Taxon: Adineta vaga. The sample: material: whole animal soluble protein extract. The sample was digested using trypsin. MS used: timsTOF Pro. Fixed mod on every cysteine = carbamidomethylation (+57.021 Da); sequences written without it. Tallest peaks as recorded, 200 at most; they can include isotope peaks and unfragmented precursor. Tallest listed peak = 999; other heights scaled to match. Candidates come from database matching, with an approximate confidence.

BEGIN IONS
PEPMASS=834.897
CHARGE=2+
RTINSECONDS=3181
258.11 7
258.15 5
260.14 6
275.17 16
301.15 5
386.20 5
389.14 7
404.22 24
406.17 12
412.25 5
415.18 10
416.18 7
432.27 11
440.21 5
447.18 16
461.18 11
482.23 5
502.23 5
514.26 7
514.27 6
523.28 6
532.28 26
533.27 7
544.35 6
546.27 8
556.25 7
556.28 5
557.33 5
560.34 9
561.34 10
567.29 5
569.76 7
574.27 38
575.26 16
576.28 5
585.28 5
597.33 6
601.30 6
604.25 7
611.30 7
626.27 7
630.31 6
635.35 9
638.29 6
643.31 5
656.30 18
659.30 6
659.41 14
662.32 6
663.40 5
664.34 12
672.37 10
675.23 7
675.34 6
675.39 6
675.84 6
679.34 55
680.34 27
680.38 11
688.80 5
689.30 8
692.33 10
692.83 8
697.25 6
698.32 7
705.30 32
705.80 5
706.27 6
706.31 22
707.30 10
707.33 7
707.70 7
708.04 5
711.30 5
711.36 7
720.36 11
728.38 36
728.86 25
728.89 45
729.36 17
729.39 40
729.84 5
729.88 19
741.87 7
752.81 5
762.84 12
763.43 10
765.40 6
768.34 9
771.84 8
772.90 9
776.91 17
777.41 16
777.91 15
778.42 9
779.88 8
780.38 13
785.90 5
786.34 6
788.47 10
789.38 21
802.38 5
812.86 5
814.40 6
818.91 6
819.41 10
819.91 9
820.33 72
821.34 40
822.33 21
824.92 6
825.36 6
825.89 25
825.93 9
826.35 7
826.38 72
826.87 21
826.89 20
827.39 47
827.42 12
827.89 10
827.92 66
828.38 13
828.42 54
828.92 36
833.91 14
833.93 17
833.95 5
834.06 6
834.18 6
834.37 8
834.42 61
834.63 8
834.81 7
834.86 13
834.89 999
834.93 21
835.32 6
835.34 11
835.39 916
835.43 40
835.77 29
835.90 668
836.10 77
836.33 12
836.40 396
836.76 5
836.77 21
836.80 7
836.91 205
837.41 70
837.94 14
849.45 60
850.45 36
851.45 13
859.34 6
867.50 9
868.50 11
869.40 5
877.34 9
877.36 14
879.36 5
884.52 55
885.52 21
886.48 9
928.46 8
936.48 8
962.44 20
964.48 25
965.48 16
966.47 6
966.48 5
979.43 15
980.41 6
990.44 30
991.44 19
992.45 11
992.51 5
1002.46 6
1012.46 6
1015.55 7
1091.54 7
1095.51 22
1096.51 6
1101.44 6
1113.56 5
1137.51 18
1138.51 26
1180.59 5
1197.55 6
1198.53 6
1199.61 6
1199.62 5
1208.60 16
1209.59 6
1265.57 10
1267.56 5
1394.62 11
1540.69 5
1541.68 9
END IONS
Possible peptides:
#1 KGCDLMDGIFQEQK - firm
Cleavages seen: 11 of 13
Order not fixed by the main ion series: G2-C3, Q13-K14
Ions assigned: 258.15 (y2-NH3) | 275.17 (y2) | 386.20 (y3-H2O) | 404.22 (y3) | 461.18 (b4) | 514.26 (y4-H2O) | 532.28 (y4) | 546.27 (a5) | 556.25 (b5-H2O) | 574.27 (b5) | 662.32 (y11^2) | 679.34 (y5) | 680.34 (y5 iso1) | 688.80 (b12-H2O^2) | 689.30 (b12-NH3^2) | 705.30 (b6) | 706.31 (b6 iso1) | 820.33 (b7) | 821.34 (b7 iso1) | 825.89 (precursor-H2O^2) | 826.38 (precursor-NH3^2) | 834.89 (precursor^2) | 849.45 (y7) | 850.45 (y7 iso1) | 851.45 (y7 iso2) | 859.34 (b8-H2O) | 877.36 (b8) | 964.48 (y8) | 965.48 (y8 iso1) | 966.48 (y8 iso2) | 990.44 (b9) | 991.44 (b9 iso1) | 992.45 (b9 iso2) | 1095.51 (y9) | 1096.51 (y9 iso1) | 1137.51 (b10) | 1138.51 (b10 iso1) | 1208.60 (y10) | 1209.59 (y10 iso1) | 1265.57 (b11) | 1394.62 (b12) | 1540.69 (y13)